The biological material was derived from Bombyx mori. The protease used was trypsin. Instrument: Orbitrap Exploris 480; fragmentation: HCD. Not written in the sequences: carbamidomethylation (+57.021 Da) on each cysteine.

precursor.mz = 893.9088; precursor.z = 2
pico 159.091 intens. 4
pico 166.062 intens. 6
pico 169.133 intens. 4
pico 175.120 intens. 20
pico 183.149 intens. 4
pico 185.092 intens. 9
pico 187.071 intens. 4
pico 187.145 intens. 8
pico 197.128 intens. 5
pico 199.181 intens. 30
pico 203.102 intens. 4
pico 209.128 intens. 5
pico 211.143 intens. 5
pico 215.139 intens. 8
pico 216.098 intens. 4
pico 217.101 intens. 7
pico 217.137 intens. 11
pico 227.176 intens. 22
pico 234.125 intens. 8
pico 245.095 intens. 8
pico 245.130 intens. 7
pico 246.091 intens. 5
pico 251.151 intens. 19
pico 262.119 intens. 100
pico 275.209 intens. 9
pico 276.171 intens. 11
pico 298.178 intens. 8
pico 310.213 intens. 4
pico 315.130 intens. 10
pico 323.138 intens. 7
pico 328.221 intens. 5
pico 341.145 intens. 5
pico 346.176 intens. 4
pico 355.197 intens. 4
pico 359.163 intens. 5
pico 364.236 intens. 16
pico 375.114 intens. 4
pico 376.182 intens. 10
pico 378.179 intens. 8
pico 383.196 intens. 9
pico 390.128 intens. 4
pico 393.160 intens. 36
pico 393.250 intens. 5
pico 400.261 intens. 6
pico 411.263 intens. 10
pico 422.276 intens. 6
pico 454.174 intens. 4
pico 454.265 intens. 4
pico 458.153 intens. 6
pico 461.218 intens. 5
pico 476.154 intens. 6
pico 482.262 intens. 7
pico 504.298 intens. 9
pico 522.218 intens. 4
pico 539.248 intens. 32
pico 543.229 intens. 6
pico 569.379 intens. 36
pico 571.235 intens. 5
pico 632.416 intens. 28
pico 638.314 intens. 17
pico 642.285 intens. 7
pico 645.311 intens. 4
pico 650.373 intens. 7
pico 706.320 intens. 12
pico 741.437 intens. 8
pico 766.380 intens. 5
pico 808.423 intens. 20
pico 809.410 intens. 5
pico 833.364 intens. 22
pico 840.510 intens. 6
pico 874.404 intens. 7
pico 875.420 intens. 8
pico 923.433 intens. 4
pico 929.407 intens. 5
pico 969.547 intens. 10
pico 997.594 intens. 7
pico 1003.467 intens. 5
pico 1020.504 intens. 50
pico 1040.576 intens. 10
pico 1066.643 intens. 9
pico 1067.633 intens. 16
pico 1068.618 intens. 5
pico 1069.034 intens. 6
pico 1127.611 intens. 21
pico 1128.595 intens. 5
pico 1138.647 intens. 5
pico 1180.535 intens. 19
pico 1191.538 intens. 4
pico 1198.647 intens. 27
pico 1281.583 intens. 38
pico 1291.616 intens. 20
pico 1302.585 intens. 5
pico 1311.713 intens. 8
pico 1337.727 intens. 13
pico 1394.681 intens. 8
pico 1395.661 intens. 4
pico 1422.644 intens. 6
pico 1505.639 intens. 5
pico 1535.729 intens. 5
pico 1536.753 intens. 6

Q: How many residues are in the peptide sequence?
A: Number of residues: 15.

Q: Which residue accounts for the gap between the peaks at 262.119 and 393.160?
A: Subtraction gives 131.041, which matches the residue mass of methionine (M) (131.040).

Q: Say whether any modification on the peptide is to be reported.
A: Negative.

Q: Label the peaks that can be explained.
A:
234.125 → a2
245.095 → b2-NH3
262.119 → b2
376.182 → y3
383.196 → int(PDGL)
393.160 → b3
482.262 → int(PDGLV)
522.218 → y4-NH3
539.248 → y4
638.314 → y5
808.423 → y7
1020.504 → y9
1180.535 → y10
1281.583 → y11

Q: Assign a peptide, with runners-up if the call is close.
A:
1. FNMITCPDGLVYNDK (prob. 0.99)
Probable second peptide in the scan: SGDDTIASAEVGDPLALR [z=2] - y1 175.120, b4 375.114, y5 569.379, y10 1040.576, y11 1127.611, y12 1198.647